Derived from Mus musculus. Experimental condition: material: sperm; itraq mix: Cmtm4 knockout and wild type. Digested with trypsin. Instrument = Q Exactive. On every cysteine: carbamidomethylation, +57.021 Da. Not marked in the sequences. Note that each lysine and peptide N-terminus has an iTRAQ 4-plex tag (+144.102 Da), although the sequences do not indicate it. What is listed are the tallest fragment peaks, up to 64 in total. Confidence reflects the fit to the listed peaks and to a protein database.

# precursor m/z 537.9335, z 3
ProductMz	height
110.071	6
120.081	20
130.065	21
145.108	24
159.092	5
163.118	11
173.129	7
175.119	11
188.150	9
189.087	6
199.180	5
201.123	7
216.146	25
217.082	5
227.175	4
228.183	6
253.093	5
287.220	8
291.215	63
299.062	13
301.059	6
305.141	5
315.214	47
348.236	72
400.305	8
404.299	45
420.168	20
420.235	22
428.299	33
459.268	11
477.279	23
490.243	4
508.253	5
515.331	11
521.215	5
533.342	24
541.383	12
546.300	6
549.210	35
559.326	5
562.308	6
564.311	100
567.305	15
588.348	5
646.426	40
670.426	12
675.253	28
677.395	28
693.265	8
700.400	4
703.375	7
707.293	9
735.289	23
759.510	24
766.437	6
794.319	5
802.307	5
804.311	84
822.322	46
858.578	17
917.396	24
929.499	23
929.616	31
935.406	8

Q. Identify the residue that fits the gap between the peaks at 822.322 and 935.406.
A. The separation is 113.084, consistent with leucine or isoleucine (L/I) at residue mass 113.084.

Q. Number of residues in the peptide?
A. A total of 11 residues.

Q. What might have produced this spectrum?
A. CDEWSIISEGK
Certainty: almost certain, 99%
Lower-ranked matches: none close

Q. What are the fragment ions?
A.
* 145.108 = whole tag
* 159.092 = imm(W)
* 173.129 = int(SI-CO)
* 189.087 = int(SE-CO)
* 199.180 = int(II-CO)
* 201.123 = int(SI)
* 217.082 = int(SE)
* 227.175 = int(II)
* 291.215 = y1
* 305.141 = b1
* 348.236 = y2
* 420.168 = b2
* 459.268 = y3-H2O
* 477.279 = y3
* 521.215 = a3
* 546.300 = y4-H2O
* 549.210 = b3
* 564.311 = y4
* 677.395 = y5
* 707.293 = a4
* 735.289 = b4
* 804.311 = b5-H2O
* 822.322 = b5
* 917.396 = b6-H2O
* 935.406 = b6

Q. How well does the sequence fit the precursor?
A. Compared with the calculated m/z (537.9357), the error amounts to -4.2 ppm.

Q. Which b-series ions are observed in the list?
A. b1, b2, b3, b4, b5 and b6.

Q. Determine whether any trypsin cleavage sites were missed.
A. The peptide contains none.